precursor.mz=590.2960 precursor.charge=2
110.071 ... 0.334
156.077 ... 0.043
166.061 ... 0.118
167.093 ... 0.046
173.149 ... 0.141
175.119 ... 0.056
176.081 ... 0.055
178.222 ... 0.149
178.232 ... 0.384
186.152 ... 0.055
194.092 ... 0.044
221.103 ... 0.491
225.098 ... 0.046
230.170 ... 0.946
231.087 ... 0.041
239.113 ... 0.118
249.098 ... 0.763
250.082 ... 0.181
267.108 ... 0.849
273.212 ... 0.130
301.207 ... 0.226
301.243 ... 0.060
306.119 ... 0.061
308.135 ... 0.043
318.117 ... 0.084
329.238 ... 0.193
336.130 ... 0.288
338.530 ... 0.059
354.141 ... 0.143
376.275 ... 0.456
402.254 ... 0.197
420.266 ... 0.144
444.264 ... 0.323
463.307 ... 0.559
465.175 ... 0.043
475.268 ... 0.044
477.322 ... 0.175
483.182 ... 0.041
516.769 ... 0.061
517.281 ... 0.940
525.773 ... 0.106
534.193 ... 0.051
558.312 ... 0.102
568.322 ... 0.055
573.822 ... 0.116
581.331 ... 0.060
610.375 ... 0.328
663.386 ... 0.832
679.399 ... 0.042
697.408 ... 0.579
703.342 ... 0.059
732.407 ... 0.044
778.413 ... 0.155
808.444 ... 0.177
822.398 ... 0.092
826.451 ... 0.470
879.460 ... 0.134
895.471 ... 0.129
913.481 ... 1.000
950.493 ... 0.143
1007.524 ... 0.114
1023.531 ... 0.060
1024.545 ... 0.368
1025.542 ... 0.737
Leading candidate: EHSESFSK[TMT6plex]
P(correct): 99%
Modifications: a TMT 6/10/11-plex tag on K8 | Monoisotopic mass: 1178.5771 Da | Error: +0.3 ppm | Bond coverage: 7 of 7 | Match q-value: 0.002 | Protein match: Serine/threonine-protein kinase MRCK beta (Cdc42bpb, Q7TT49) | Position in protein: 648-655 | Organism: Rattus norvegicus | Residues the ladder does not order: none
Annotated peaks: 110.071 = Imm-H, 225.098 = internal HS, 230.170 = cleaved tag, 239.113 = a2, 249.098 = b2-18, 267.108 = b2, 336.130 = b3-18, 354.141 = b3, 376.275 = y1, 463.307 = y2, 465.175 = b4-18, 483.182 = b4, 516.769 = y7-18^2+, 525.773 = y7^2+, 610.375 = y3, 679.399 = y4-18, 697.408 = y4, 808.444 = y5-18, 826.451 = y5, 895.471 = y6-18, 913.481 = y6

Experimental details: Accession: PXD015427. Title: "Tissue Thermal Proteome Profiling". The material is from Rattus norvegicus. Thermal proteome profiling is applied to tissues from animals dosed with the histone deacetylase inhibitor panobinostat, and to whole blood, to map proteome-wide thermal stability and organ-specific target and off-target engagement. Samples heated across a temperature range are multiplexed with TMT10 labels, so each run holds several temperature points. Protein digestion was performed with trypsin. Instrument: Q Exactive (fragmentation by HCD).